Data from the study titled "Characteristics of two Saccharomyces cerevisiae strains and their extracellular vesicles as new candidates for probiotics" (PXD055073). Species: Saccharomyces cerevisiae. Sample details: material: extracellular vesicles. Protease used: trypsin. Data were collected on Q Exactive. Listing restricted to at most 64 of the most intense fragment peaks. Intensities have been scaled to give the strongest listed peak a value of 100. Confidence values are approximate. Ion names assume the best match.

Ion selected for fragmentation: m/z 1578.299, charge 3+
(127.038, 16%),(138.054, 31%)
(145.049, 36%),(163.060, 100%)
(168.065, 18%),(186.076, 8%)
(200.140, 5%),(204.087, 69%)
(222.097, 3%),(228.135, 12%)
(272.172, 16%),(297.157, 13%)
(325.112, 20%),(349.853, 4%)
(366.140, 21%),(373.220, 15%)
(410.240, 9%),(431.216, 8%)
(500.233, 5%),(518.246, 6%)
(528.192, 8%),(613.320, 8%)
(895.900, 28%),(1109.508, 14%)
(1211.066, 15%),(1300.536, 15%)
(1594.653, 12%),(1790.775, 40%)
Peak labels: y2 +PR = 272.17 | y3 +T = 373.22 | y11 = 1300.54 | y13 +FF = 1594.65 | y15 +PV = 1790.78 | y15++ = 895.90 | b2 +NL = 228.14 | b3-H2O = 297.16 | b4-H2O = 410.24 | a2 = 200.14 | ox HexNAc fragment = 138.05 | ox HexNAc-2H2O = 168.07 | ox HexNAc-H2O = 186.08 | ox HexNAc = 204.09 | ox HexHexNAc = 366.14 | ox Hex2HexNAc = 528.19 | Y0++ = 1109.51 | Y1++ = 1211.07
ID: NLSIPVFFSEYGC[Methylthio]NEVTPR with an N-glycan of about 2515 Da, composition not settled
Estimated confidence: 0.90
Neutral mass: 4731.875 Da